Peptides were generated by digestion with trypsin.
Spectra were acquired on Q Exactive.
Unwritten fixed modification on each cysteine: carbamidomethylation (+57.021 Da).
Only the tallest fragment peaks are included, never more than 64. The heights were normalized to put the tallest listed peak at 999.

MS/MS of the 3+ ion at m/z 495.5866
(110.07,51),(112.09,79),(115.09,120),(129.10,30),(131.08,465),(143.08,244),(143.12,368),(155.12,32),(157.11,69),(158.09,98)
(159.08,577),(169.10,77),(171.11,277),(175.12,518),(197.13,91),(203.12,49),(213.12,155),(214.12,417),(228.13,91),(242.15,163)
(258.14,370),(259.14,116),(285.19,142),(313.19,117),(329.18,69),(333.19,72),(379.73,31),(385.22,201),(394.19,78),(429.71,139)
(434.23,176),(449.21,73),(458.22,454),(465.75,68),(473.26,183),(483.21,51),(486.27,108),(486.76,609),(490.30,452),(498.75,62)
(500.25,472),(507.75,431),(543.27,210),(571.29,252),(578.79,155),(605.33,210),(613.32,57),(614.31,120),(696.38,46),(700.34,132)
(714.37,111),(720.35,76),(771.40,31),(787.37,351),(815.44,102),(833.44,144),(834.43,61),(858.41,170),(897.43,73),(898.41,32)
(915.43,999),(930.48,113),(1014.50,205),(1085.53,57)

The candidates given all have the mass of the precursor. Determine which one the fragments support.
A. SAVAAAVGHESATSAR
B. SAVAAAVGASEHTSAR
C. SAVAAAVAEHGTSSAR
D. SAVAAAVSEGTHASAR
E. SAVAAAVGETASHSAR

Answer: B
Tally of matched b and y ions: 16 for A, 20 for B, 13 for C, 13 for D and 15 for E.

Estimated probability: 0.99
Interpreted peaks: 110.07 [immonium H]; 112.09 [immonium R-17]; 115.09 [int. AA-28]; 131.08 [a2]; 143.08 [int. AA]; 143.12 [int. AV-28]; 157.11 [y1-18]; 158.09 [y1-17]; 159.08 [b2]; 171.11 [int. AV]; 175.12 [y1]; 214.12 [int. AAA]; 228.13 [int. AVG]; 242.15 [int. AVA]; 258.14 [b3]; 313.19 [int. AVAA]; 329.18 [b4]; 333.19 [y3]; 394.19 [y7^2+]; 429.71 [y8^2+]; 434.23 [y4]; 449.21 [y9-18^2+]; 458.22 [y9^2+]; 498.75 [y10-18^2+]; 507.75 [y10^2+]; 543.27 [y11^2+]; 571.29 [y5]; 578.79 [y12^2+]; 614.31 [y13^2+]; 700.34 [y6]; 787.37 [y7]; 858.41 [y8]; 915.43 [y9]; 1014.50 [y10]; 1085.53 [y11]